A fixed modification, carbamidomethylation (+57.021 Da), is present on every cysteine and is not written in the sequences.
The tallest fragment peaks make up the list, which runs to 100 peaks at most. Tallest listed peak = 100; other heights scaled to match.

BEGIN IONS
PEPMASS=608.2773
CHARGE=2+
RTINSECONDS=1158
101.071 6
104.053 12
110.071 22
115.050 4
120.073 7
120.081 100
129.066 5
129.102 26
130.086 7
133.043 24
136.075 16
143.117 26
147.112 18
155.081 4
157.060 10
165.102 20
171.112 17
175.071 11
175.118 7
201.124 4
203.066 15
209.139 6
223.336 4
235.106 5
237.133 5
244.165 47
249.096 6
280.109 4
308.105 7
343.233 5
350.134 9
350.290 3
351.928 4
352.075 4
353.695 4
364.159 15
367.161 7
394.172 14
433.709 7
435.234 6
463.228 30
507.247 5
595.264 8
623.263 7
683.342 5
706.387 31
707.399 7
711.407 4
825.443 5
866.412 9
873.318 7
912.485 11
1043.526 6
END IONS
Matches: {"SDFCPEHVPK": "confident"}
Modified residues: only the fixed ones | Formula: C53H78N14O17S | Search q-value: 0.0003 | Taxon: Homo sapiens | Observed mass: 1214.540 Da
Peaks accounted for: 110.071 = immonium H, 120.081 = immonium F, 129.102 = y1-H2O, 130.086 = y1-NH3, 133.043 = immonium C(cam), 147.112 = y1, 175.071 = a2, 203.066 = b2, 209.139 = internal HV-CO, 237.133 = internal HV, 244.165 = y2, 280.109 = internal FC-CO, 308.105 = internal FC, 343.233 = y3, 350.134 = b3, 353.695 = y6^2, 364.159 = internal PEH, 433.709 = y7^2, 463.228 = internal PEHV, 507.247 = y8^2, 706.387 = y6, 866.412 = y7, 873.318 = b7

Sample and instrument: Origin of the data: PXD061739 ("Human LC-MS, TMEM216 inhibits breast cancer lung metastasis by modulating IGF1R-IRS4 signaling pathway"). The sample is from Homo sapiens. The sample: strain: 293FT; material: cells; genotype: Flag-TMEM216 expression; treatment: Flag pull-down, bait TMEM216; extract: anti-Flag affinity eluate, SDS-PAGE gel band. Proteolytic enzyme: trypsin. Instrument: Q Exactive; fragmentation: HCD.